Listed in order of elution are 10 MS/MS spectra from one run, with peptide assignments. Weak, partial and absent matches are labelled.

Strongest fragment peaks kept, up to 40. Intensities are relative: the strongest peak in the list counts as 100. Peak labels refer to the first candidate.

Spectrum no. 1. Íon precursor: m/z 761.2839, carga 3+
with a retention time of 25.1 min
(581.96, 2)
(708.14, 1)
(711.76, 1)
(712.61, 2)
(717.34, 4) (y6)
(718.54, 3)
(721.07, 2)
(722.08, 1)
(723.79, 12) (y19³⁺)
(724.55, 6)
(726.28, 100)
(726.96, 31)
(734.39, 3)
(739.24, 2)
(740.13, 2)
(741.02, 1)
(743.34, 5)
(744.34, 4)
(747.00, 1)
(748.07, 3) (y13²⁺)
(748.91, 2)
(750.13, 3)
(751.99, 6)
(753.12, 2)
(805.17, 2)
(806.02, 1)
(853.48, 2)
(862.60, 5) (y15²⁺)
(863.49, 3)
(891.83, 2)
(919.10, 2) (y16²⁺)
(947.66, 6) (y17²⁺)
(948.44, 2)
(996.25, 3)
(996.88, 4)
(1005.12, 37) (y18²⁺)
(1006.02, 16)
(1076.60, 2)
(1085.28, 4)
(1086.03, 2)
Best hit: IC[Carbamidomethyl]N[Deamidated]GINDC[Carbamidomethyl]GDNSDEEHC[Carbamidomethyl]SGK - low, 40% or IC[Carbamidomethyl]NGINDC[Carbamidomethyl]GDN[Deamidated]SDEEHC[Carbamidomethyl]SGK - very low, 20% or IC[Carbamidomethyl]NGIN[Deamidated]DC[Carbamidomethyl]GDNSDEEHC[Carbamidomethyl]SGK - very low, 15%
The site of the modification is ambiguous.
Precursor neutral mass: 2280.830 Da

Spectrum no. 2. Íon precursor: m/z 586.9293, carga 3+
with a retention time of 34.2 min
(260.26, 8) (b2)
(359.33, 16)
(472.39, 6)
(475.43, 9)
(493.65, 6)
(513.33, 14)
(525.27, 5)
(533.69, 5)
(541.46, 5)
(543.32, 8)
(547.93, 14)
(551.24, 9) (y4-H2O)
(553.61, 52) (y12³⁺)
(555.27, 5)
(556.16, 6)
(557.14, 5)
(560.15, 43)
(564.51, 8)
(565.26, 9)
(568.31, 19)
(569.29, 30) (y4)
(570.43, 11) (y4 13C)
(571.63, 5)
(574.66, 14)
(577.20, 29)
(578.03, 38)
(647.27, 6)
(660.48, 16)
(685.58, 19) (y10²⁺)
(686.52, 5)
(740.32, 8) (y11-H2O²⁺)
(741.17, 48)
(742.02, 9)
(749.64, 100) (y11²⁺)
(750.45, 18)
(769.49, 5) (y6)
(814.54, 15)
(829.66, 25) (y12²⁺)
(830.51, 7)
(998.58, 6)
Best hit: VC[Carbamidomethyl]QNC[Carbamidomethyl]YYSLQHER picked at isotope +2 - fairly high, 85%
Mods: carbamidomethylation on C2 and carbamidomethylation on C5
Chemical formula: C73H109N23O24S2
Precursor neutral mass: 1757.766 Da (M+2 peak)

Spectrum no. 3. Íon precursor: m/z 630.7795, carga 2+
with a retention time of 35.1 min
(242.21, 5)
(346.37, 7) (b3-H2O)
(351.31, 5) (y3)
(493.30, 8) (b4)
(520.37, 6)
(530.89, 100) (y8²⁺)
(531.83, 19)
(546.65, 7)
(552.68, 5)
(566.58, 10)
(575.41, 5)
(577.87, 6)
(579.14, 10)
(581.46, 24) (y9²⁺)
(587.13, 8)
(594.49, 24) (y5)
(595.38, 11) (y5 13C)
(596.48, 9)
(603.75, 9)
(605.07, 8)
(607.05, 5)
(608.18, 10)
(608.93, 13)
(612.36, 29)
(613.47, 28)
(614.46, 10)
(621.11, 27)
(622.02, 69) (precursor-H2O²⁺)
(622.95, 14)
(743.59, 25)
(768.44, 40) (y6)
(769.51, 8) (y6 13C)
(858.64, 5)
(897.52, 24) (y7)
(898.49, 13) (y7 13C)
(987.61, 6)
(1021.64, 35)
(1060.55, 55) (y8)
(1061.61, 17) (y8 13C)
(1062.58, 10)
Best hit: VTYEC[Propionamide]NEGFK - medium, 70%
Precursor neutral mass: 1259.544 Da

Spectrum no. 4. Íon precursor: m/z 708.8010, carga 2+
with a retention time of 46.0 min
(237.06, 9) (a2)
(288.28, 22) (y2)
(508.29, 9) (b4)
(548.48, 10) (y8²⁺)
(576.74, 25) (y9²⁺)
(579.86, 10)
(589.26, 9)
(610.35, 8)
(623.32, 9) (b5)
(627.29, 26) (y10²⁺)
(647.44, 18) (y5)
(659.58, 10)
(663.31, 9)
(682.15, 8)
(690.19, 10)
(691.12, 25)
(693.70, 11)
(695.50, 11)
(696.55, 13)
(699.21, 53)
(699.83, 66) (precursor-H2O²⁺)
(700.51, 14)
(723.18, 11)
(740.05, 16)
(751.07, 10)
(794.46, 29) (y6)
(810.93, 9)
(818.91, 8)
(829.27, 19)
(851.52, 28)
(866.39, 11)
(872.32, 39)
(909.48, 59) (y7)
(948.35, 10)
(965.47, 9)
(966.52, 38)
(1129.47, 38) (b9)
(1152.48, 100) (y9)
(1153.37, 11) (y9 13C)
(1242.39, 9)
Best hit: YTGE[Carbamidomethyl]DFDEDLR - very low, 35% or YTGED[Carbamidomethyl]FDEDLR - very low, 25% or YTGEDFDED[Carbamidomethyl]LR - very low, 5% or YTGEDFDE[Carbamidomethyl]DLR - very low, 5%
The site of the modification is ambiguous.
Precursor neutral mass: 1415.587 Da

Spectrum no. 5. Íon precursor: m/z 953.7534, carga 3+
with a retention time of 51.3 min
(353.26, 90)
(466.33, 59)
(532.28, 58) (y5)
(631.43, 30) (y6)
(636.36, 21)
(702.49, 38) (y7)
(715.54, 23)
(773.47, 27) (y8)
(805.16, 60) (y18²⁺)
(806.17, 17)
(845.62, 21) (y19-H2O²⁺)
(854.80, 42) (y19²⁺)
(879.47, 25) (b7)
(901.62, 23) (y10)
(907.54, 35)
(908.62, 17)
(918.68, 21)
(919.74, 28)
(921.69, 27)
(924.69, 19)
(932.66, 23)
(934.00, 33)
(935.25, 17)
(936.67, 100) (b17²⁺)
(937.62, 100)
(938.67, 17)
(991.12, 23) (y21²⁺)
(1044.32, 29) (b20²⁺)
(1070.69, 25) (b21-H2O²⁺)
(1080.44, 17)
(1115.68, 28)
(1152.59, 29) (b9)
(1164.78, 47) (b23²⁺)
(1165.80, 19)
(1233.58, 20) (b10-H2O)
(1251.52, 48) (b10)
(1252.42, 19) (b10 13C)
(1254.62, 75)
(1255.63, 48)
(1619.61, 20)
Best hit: LYDEETQSWVSSSAC[Propionamide]GGSGAAAVGDQGR - very low, 35%
Precursor neutral mass: 2858.238 Da

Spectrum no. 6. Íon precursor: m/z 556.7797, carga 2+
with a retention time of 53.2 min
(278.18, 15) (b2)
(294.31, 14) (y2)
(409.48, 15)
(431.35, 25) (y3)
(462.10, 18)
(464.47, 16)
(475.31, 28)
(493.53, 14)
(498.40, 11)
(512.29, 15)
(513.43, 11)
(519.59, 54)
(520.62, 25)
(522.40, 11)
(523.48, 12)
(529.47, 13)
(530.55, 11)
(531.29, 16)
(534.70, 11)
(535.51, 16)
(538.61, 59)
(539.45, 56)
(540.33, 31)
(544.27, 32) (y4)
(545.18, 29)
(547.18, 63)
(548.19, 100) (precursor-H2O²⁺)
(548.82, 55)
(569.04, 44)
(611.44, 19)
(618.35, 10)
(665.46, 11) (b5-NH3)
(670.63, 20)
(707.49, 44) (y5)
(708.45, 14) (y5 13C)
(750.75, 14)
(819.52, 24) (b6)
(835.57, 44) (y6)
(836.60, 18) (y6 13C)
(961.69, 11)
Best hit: YNQYIHFK - high, 99%
Mods: none
Chemical formula: C54H73N13O13
Precursor error: -0.2 ppm
Precursor neutral mass: 1111.545 Da
Cleavage: one end was not made by the enzyme

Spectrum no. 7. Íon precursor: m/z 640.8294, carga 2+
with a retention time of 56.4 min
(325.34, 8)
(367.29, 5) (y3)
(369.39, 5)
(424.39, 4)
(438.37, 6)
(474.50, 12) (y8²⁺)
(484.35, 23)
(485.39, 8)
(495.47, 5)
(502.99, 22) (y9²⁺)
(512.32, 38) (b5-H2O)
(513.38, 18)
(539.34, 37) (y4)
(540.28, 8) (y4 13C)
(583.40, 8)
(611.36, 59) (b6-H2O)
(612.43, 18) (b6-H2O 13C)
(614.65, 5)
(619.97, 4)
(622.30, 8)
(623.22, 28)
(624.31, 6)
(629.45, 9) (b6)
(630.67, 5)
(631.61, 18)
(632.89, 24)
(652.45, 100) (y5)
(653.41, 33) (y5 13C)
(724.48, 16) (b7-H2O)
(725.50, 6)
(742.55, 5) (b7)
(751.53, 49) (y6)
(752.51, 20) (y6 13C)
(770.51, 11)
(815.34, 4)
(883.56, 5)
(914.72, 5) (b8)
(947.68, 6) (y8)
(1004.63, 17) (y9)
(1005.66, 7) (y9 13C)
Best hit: EFGPVVID[Carbamidomethyl]YGK - medium, 75%
Precursor neutral mass: 1279.644 Da

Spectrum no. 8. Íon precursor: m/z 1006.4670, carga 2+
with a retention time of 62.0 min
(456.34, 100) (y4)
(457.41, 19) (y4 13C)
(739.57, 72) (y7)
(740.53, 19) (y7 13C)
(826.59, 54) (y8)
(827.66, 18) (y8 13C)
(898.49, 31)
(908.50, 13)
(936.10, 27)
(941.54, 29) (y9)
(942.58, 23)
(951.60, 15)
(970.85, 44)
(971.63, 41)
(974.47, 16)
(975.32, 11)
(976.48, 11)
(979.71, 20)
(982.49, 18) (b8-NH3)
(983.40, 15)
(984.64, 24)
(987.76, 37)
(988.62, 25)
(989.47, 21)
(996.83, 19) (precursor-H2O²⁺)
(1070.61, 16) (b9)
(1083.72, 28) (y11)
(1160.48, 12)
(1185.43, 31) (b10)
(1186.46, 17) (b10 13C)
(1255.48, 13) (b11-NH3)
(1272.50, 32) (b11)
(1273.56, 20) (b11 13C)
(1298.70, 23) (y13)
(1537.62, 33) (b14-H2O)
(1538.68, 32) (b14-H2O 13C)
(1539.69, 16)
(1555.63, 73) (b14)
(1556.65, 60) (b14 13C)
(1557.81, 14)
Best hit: C[Carbamidomethyl]EEFFSQAADSPSVPALR picked at isotope +1 - fairly high, 90%
Mods: carbamidomethylation on C1
Chemical formula: C87H131N23O30S
Precursor neutral mass: 2010.919 Da (M+1 peak)

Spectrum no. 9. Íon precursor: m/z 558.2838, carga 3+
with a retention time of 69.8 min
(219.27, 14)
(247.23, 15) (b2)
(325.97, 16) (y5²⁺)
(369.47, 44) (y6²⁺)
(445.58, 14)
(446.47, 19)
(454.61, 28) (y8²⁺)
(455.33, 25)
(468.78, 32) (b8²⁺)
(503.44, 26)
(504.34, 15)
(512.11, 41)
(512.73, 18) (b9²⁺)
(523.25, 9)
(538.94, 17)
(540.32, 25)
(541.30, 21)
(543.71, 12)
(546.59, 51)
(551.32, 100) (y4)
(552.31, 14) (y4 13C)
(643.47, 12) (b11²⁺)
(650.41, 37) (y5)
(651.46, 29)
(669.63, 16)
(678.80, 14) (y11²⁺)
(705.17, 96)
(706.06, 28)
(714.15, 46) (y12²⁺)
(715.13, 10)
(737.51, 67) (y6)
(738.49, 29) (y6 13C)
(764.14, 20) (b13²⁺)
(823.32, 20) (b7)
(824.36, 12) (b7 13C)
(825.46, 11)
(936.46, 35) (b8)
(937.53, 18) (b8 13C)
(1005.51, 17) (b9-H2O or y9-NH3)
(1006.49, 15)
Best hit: FVAWM[Oxidation]N[Deamidated]GLSVYQIK - fairly high, 95%
Mods: oxidation on M5 and deamidation on N6
Chemical formula: C79H117N17O21S
Precursor error: -2.1 ppm
Precursor neutral mass: 1671.830 Da

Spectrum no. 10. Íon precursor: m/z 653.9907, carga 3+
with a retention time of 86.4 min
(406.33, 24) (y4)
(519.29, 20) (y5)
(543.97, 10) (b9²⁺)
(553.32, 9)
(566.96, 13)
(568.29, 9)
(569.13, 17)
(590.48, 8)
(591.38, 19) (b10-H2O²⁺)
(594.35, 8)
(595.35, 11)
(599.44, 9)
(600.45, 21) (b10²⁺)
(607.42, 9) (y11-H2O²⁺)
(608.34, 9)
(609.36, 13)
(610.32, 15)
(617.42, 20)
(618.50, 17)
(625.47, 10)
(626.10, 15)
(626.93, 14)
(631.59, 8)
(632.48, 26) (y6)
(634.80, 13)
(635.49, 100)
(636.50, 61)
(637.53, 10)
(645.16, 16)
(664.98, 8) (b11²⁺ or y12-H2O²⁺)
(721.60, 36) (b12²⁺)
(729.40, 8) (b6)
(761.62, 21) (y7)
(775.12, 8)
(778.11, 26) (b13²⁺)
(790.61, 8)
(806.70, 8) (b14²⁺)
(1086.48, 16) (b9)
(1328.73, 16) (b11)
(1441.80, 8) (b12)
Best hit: FYFVGDEDLLEIIGN[Deamidated]SK - medium, 80%
Precursor neutral mass: 1958.950 Da

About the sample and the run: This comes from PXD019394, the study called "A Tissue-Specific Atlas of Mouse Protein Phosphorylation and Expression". Organism of origin: Mus musculus. Sample details: run type: fraction series; material: brain; extract: whole proteome, in-gel tryptic digest; fraction: 1. Peptides were produced with trypsin as the protease. The fragmentation method was CID, and the measurements were made on LTQ Orbitrap. MS2 resolution: low (0.5 m/z tolerance).